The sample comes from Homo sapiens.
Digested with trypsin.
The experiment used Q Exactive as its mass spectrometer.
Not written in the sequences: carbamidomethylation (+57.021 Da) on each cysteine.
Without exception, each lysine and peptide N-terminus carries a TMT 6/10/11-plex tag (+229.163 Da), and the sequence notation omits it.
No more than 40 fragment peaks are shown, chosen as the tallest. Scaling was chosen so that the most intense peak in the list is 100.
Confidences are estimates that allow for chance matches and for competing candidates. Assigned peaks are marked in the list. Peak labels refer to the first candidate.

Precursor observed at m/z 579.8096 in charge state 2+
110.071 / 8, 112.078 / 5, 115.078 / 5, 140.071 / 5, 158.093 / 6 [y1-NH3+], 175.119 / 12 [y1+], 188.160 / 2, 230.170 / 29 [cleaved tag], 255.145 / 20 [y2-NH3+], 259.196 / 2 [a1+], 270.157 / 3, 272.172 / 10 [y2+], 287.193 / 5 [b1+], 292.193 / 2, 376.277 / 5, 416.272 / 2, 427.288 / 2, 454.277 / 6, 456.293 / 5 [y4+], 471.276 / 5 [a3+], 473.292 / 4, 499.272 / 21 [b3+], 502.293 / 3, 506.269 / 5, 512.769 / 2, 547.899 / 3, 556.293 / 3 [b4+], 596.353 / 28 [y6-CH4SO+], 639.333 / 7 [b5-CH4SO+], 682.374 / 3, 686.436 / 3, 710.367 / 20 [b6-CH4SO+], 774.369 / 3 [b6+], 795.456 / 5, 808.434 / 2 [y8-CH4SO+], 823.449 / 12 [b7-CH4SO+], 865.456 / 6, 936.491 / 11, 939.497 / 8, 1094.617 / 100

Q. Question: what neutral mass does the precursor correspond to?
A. Computed: 1157.605 Da. Method: (m/z − 1.00728) × 2.

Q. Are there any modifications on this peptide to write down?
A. Yes, specifically oxidation on M5.

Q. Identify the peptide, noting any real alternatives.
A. GPDGM[Oxidation]ALPR
Confidence: very strong, 99%
Other possibilities: -

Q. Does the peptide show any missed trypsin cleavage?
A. No, none.

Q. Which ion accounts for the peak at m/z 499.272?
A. The peak at m/z 499.272 comes from b3+, that is, the first 3 residues (GPD), charge 1+.